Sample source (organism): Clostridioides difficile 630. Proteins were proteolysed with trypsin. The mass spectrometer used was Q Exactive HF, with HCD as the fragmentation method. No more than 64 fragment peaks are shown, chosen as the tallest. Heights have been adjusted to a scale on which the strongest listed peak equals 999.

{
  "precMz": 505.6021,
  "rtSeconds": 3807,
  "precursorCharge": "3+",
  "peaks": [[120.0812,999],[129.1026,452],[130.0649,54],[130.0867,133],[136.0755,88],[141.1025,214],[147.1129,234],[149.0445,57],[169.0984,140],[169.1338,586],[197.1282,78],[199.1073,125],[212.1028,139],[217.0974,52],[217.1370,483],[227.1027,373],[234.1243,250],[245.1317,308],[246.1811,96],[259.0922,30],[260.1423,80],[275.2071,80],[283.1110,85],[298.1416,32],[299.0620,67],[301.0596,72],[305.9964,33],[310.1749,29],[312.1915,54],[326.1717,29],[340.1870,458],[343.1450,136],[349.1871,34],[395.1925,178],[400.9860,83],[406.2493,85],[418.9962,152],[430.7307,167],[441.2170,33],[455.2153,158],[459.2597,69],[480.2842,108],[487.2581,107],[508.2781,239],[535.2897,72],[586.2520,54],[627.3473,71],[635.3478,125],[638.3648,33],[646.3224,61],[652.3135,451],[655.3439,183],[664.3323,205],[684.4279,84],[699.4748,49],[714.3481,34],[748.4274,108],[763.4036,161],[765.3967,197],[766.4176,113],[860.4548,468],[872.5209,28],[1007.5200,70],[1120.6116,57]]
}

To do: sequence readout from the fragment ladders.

The precursor ion at m/z 505.6021 carries charge 3+, so its neutral mass is 1513.784 Da.

The y ions, taken from the C-terminus, build up from water plus a proton (19.018):
y1 147.1129: +128.0951 = K
y2 275.2071: +128.0942 = K
y3 406.2493: +131.0422 = M
y4 535.2897: +129.0404 = E
y5 664.3323: +129.0426 = E
y6 763.4036: +99.0713 = V
y7 860.4548: +97.0512 = P
y8 1007.5200: +147.0652 = F
y9 1120.6116: +113.0916 = L/I
Delta mass, final y ion to intact peptide (MH+): 394.18 = a stretch that the mass alone does not identify

The b-ion series, read from the N-terminus, with a start of 1.007 (one proton):
b2 169.0984: +168.0911 = a gap, perhaps A + P
b4 395.1925: +226.0941 = a gap, perhaps E + P
b5 508.2781: +113.0856 = L/I
b6 655.3439: +147.0658 = F

Partial sequence: [gap 168.0911][gap 226.0941]LFPVEEMKK. L = Leu or Ile.

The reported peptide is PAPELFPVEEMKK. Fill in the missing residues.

168.0911 Da is PA, whose residues add up to 168.090.
226.0941 Da is PE, whose residues add up to 226.095.
Total: 1513.785 Da calculated, 1513.784 Da from the precursor.

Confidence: 99%
Peak labels: 120.08 = F immonium | 129.10 = y1-H2O | 130.09 = y1-NH3 | 141.10 = a2 | 147.11 = y1 | 169.10 = b2 | 275.21 = y2 | 298.14 = APE internal | 326.17 = PVE internal | 340.19 = PEL internal | 395.19 = b4 | 406.25 = y3 | 430.73 = y7²⁺ | 455.22 = PVEE internal | 480.28 = a5 | 487.26 = PELF internal | 508.28 = b5 | 535.29 = y4 | 586.25 = PVEEM internal | 627.35 = a6 | 646.32 = y5-H2O | 655.34 = b6 | 664.33 = y5 | 714.35 = PVEEMK internal | 763.40 = y6 | 860.45 = y7 | 1007.52 = y8 | 1120.61 = y9